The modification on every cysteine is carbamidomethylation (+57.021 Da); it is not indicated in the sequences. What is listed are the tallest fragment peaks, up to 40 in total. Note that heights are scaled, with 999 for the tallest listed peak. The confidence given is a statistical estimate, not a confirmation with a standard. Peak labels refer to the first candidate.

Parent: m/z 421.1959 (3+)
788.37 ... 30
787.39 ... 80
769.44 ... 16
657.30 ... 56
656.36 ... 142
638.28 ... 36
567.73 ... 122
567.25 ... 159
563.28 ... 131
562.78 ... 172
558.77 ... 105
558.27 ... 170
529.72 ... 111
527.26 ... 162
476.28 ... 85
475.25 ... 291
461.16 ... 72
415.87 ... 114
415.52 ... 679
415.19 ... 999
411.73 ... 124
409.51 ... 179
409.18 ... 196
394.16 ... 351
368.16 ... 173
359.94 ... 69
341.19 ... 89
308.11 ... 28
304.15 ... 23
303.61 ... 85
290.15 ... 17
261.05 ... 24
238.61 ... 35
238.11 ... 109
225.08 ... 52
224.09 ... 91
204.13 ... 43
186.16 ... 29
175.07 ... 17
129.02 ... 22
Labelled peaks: y2 +GK at 204.13 | y3 +H at 341.19 | y5 +GE at 527.26 | y6 +E at 656.36 | y7 +M at 787.39 | y7^2 at 394.16 | y10^2 +SLH at 562.78 | b4 at 475.25 | b4^2 at 238.11 | b5^2 +M at 303.61 | b6^2 +E at 368.16 | b8^2 +GE at 461.16 | b9^2 +H at 529.72 | b10^2 +G at 558.27 | y1-18 at 129.02 | y2-18 at 186.16 | y6-18 at 638.28 | precursor-18^3 at 415.19 | b4 iso1 at 476.28 | y6 iso1 at 657.30 | y7 iso1 at 788.37
First choice: HSLHMEGEHGK (near certain)
Modifications: none; Molecular formula: C52H80N18O17S; Precursor mass error: -0.9 ppm; Share of listed intensity explained: 60%; Cleavages seen: 7 of 10; Protein match: Pyridine nucleotide-disulfide oxidoreductase (BAE27_14020, A0A1E7YZ70); Species: Acidithiobacillus caldus; Order not shown by the fragments: S2-H4, G7-E8

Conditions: The sample derives from Acidithiobacillus caldus. Conditions of this sample: material: planktonic cells. Digestion was done with trypsin. Run on LTQ Orbitrap Elite. Fragment tolerance: 0.5 m/z.